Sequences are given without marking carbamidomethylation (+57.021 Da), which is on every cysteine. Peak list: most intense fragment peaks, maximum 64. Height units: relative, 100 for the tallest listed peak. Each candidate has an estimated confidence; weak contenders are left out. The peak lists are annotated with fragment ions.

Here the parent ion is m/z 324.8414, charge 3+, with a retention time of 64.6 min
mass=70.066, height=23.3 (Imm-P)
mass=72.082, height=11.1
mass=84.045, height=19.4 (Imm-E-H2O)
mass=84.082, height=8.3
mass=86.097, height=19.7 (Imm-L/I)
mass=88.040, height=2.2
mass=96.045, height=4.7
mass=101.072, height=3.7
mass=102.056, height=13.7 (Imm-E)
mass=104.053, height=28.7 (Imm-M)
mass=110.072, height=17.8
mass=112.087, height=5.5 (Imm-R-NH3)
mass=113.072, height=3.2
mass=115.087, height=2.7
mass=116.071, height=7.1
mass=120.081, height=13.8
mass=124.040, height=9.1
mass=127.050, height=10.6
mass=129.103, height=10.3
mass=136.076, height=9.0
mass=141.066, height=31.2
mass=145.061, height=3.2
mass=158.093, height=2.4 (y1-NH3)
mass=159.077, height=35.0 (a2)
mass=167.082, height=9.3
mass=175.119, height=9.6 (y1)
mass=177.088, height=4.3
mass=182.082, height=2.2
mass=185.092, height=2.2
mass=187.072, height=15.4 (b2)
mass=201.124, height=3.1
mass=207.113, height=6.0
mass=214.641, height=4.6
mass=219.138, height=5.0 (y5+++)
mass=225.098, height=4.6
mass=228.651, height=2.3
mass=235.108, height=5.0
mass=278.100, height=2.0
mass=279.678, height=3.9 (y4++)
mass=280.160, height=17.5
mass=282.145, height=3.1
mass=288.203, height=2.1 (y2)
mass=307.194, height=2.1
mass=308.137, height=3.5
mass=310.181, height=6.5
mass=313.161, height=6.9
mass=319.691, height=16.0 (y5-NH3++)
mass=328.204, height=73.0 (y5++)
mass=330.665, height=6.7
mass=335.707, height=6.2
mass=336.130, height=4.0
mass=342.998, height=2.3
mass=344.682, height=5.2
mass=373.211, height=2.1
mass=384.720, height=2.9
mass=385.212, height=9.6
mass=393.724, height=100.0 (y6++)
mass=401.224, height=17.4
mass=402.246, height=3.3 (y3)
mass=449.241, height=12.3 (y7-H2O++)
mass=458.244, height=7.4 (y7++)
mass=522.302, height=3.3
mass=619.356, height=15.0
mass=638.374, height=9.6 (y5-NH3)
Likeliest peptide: GEMPRNLR
Chance of being right: 0.99
Lower-ranked matches: none
Elemental formula: C39H69N15O12S; Cleavages seen: 7 of 7; Protein: Squalene monooxygenase (SQLE, Q14534); Neutral mass: 971.502 Da

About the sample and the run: Organism of origin: Homo sapiens. The sample: material: glioblastoma cell line cells. These are HCD spectra.